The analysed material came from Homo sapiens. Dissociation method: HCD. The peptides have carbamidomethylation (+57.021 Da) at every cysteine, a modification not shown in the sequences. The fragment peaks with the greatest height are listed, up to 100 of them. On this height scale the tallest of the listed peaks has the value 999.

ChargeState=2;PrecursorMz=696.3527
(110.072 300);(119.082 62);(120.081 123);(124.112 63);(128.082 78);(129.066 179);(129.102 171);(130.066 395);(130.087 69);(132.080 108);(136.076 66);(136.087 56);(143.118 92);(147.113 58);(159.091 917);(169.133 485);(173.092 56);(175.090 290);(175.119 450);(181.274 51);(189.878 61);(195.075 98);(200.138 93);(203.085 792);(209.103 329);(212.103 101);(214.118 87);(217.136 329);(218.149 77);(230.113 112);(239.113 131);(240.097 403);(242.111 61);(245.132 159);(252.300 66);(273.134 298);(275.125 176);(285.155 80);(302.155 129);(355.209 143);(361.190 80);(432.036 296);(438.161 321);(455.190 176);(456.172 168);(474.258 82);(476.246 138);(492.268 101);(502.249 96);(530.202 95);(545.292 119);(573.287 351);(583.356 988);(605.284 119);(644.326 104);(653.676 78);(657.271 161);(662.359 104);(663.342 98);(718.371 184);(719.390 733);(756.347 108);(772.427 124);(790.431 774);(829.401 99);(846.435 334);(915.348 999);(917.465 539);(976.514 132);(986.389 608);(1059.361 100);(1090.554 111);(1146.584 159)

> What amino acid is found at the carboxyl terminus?
Lysine, written K.

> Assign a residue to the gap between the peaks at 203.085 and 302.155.
The two peaks differ by 99.070; this matches valine (V), residue mass 99.068.

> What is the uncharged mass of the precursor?
Multiplying (m/z − 1.00728) by 2 gives a neutral mass of 1390.691 Da.

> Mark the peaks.
imm. W 159.091
b2 203.085
y8 790.431
y7 719.390
imm. H 110.072
a2 175.090
y1-H2O 129.102
y3 355.209
y9 976.514
b3 302.155
y10 1090.554
y4 492.268
y2-H2O 200.138
y4-H2O 474.258
int. AVN 285.155
y2 218.149
y1-NH3 130.087
y1 147.113

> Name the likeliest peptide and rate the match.
MAVNWAGGLHHAK
Confidence in the match: 99%

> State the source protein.
Histone deacetylase 2 (HDAC2, Q92769), residues 132 to 144.

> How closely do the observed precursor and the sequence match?
The expected m/z is 696.3537, making the error -1.4 ppm.

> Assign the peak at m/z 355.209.
Ion: y3. m/z: 355.209. Corresponds to the last 3 residues (HAK), charge 1+.